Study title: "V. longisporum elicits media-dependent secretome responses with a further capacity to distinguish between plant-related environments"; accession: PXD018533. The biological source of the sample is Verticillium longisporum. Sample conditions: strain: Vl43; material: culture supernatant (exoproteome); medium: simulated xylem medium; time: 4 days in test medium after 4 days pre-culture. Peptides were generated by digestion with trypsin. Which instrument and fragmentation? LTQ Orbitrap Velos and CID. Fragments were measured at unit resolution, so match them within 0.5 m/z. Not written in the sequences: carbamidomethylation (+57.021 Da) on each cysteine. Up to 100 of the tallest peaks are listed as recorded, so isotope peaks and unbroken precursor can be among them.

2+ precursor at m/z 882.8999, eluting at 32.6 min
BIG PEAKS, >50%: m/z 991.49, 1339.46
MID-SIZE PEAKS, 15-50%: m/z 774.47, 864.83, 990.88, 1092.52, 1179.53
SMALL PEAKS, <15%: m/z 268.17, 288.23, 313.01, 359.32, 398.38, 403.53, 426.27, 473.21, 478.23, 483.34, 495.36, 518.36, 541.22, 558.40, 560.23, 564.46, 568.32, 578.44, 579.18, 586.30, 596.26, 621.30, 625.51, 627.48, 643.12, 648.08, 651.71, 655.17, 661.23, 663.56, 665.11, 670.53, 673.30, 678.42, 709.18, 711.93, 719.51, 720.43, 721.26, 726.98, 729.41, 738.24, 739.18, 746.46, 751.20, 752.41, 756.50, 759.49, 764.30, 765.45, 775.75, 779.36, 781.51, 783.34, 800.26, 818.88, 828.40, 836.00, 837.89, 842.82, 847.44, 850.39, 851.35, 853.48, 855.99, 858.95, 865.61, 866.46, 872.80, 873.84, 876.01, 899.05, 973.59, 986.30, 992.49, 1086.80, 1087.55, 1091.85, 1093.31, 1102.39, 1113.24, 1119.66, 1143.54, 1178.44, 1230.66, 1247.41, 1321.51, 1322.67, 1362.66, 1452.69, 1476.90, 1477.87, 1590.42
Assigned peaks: 288.23 y(2)+, 313.01 b(4)+, 398.38 a(5)+, 426.27 b(5)+, 568.32 b(6)-H2O+, 586.30 b(6)+, 673.30 b(7)+, 678.42 y(5)+, 726.98 y(12)++, 746.46 a(8)+, 756.50 b(8)-H2O+, 774.47 b(8)+, 779.36 y(6)+, 783.34 y(13)++, 818.88 y(14)++, 847.44 y(15)++, 986.30 b(10)+, 991.49 y(8)+, 992.49 y(8)+ M+1, 1092.52 y(9)+, 1179.53 y(10)+, 1247.41 b(12)+, 1321.51 y(11)-H2O+, 1322.67 y(11)-H2O+ M+1, 1339.46 y(11)+, 1452.69 y(12)+
Assignment: AGALICSTPDTCDN(+0.98)IR
Match confidence: very high, 98%
Formula: C70H117N21O28S2; Error: +1.9 ppm; Explained intensity: 62%; Bond coverage: 12 of 15